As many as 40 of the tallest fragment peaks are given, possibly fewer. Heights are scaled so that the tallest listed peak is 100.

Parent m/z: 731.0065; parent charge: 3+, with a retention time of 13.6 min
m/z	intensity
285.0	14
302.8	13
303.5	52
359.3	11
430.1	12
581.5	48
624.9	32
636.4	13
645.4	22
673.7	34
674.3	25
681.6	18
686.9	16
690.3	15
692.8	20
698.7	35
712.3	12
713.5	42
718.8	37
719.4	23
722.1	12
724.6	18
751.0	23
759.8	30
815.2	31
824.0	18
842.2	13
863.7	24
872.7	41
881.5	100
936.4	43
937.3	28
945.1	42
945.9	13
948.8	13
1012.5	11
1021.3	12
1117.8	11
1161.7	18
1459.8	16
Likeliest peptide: DWQDQATGKPNTDQSTDKR
Match confidence: 0.90
Next best: nothing close
Calculated monoisotopic mass: 2189.9938 Da | Intensity explained: 43% | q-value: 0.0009 | Source protein: Stress response regulator gls24 homolog (asp1, F9UMC8) | Position in protein: 119-137 | Residues whose order the peaks leave open: D1-Q3, Q5-A6, T7-K9, P10-D17, K18-R19
Assignments:
303.5 y2
581.5 y10^2
645.4 y11^2 or a5
724.6 y13^2
815.2 y15-18^2
824.0 y15^2
872.7 y16-18^2
881.5 y16^2
936.4 b17-18^2
945.1 b17^2
1161.7 y10

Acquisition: The material is from Lactiplantibacillus plantarum WCFS1. Proteins were subjected to digestion with trypsin. Fragmentation: CID; instrument: LTQ Orbitrap. The fragment scans are low resolution (about ±0.5 m/z).